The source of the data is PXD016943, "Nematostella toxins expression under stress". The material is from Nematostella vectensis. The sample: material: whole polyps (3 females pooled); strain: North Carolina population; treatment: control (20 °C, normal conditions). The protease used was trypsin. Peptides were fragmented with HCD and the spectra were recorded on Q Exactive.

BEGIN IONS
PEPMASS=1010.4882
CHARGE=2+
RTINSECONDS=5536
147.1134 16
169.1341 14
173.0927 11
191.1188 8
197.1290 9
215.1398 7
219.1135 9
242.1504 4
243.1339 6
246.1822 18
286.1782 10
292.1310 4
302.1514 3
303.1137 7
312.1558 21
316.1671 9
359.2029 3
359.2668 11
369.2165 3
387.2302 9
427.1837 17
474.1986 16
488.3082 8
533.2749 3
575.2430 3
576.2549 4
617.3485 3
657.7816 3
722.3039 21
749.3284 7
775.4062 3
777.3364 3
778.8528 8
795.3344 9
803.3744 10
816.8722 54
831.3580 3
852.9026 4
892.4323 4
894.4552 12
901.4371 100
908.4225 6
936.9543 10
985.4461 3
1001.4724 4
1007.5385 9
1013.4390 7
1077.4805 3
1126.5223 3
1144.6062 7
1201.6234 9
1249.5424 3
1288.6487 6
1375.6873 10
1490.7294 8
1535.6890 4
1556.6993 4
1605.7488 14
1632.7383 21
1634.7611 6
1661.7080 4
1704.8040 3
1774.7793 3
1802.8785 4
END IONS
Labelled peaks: [(147.1134, "y1 +K"), (246.1822, "y2 +V"), (359.2668, "y3 +L"), (488.3082, "y4 +E"), (617.3485, "y5 +E"), (894.4552, "y7 +NY"), (1007.5385, "y8 +I"), (1144.6062, "y9 +H"), (1201.6234, "y10 +G"), (1288.6487, "y11 +S"), (1375.6873, "y12 +S"), (1490.7294, "y13 +D"), (1605.7488, "y14 +D"), (803.3744, "y14^2"), (1704.8040, "y15 +V"), (852.9026, "y15^2"), (901.4371, "y16^2 +P"), (936.9543, "y17^2 +A"), (219.1135, "b2 +FA"), (316.1671, "b3 +P"), (1013.4390, "b10"), (1126.5223, "b11 +I"), (1661.7080, "b15"), (831.3580, "b15^2"), (1774.7793, "b16 +L"), (892.4323, "y16-H2O^2"), (191.1188, "a2"), (985.4461, "a10"), (1001.4724, "precursor-H2O^2"), (169.1341, "PV-CO internal"), (197.1290, "PV internal"), (215.1398, "EL-CO internal"), (243.1339, "EL internal"), (312.1558, "PVD internal"), (427.1837, "PVDD internal")]
Peptide: FAPVDDSSGHINYEELVK
Posterior probability: 0.99
Elemental formula: C90H134N22O31 | Calculated monoisotopic mass: 2018.9585 Da | Error: +1.6 ppm | Bond coverage: 16 of 17 | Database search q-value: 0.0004 | From protein: EF-hand domain-containing protein (NEMVEDRAFT_v1g177611, A7RGK2) | Location: 127-144 | Taxon: Nematostella vectensis | Residues the ladder does not order: N12-Y13